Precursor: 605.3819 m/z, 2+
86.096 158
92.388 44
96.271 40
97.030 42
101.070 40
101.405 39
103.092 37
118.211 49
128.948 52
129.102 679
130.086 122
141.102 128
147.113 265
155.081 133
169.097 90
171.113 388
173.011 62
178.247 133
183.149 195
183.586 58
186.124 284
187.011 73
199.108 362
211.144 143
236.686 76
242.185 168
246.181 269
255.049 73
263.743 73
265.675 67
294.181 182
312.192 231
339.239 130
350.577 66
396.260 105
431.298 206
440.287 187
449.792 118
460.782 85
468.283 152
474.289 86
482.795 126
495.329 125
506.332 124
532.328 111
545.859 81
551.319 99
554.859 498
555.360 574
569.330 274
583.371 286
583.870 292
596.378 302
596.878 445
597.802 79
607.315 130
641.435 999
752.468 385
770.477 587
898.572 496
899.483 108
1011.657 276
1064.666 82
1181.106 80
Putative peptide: TPLKEPIK(+57.02)VK
P(correct): 90%
Mods: carbamidomethylation on K8 | Molecular formula: C56H100N14O15 | Intensity explained: 77% | Cleavages seen: 8 of 9 | Precursor neutral mass: 1208.749 Da | Order not shown by the fragments: P6-I7
Annotation:
86.096 158 imm L/I
92.388 44 none
96.271 40 none
97.030 42 none
101.070 40 none
101.405 39 none
103.092 37 none
118.211 49 none
128.948 52 none
129.102 679 y1-H2O
130.086 122 y1-NH3
141.102 128 none
147.113 265 y1
155.081 133 none
169.097 90 none
171.113 388 a2
173.011 62 none
178.247 133 none
183.149 195 PL-CO internal
183.586 58 none
186.124 284 none
187.011 73 none
199.108 362 b2
211.144 143 PL internal
236.686 76 none
242.185 168 LK internal
246.181 269 y2
255.049 73 none
263.743 73 none
265.675 67 none
294.181 182 b3-H2O
312.192 231 b3
339.239 130 PLK internal
350.577 66 none
396.260 105 PIK(+57.02) internal
431.298 206 y3
440.287 187 b4
449.792 118 y7^2+
460.782 85 none
468.283 152 PLKE internal
474.289 86 none
482.795 126 b8^2+
495.329 125 PIK(+57.02)V internal
506.332 124 y8^2+
532.328 111 b9^2+
545.859 81 y9-H2O^2+
551.319 99 b5-H2O
554.859 498 y9^2+
555.360 574 y9^2+ iso1
569.330 274 b5
583.371 286 none
583.870 292 none
596.378 302 p-H2O^2+
596.878 445 p-H2O^2+ iso1
597.802 79 none
607.315 130 none
641.435 999 y5
752.468 385 y6-H2O
770.477 587 y6
898.572 496 y7
899.483 108 none
1011.657 276 y8
1064.666 82 none
1181.106 80 none

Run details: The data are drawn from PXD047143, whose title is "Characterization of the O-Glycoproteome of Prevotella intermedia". organism=Prevotella intermedia ATCC 25611 = DSM 20706. Recorded for this sample: strain: ATCC 25611. The protease used was trypsin. Analysis was carried out on Orbitrap Fusion Lumos.